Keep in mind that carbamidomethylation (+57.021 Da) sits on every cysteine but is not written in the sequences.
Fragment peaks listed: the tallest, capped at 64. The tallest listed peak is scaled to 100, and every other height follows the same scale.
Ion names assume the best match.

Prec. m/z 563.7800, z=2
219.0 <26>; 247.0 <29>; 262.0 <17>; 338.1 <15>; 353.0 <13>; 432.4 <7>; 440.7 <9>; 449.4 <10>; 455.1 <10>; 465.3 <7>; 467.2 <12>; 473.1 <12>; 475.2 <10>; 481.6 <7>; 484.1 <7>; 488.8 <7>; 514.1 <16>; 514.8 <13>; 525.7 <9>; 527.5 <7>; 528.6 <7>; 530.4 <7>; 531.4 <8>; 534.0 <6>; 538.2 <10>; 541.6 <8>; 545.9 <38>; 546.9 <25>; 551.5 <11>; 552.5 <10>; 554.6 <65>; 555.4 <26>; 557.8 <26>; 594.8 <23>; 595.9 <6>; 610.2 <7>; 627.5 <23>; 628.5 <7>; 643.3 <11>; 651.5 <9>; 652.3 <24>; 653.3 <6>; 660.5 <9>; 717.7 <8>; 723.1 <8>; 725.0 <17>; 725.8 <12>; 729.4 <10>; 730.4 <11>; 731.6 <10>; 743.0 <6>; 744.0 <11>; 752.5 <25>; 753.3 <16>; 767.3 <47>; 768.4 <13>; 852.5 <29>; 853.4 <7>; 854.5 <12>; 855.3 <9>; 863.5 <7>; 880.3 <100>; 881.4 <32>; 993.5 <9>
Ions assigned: {"y2 +YR": 338.1, "y3 +E": 467.2, "y4 +A": 538.2, "y5 +N": 652.3, "y6 +D": 767.3, "y7 +L": 880.3, "y7(2+)": 440.7, "b2 +VF": 247.0, "b4 +LD": 475.2, "b6-NH3": 643.3, "a2": 219.0, "prec-H2O(2+)": 554.6, "y5 isotope": 653.3, "y6 isotope": 768.4, "y7 isotope": 881.4}
Potential peptides: {"VFLDNAEYR": 0.99}
Modifications: none; Elemental formula: C51H75N13O16; Calculated monoisotopic mass: 1125.5455 Da; Precursor mass error: -0.0 ppm; Share of listed intensity explained: 40%; Backbone bonds with an ion: 6 of 8; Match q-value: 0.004; Measured neutral mass: 1125.545 Da; Residues the ladder does not order: V1-F2, Y8-R9

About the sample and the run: Only two runs are present: one labelled as a control and one labelled 'PDSSalt', probably a salt treatment or a different sample type. Proteins were proteolysed with trypsin. Fragmentation technique: CID. MS2 resolution: low (0.5 m/z tolerance).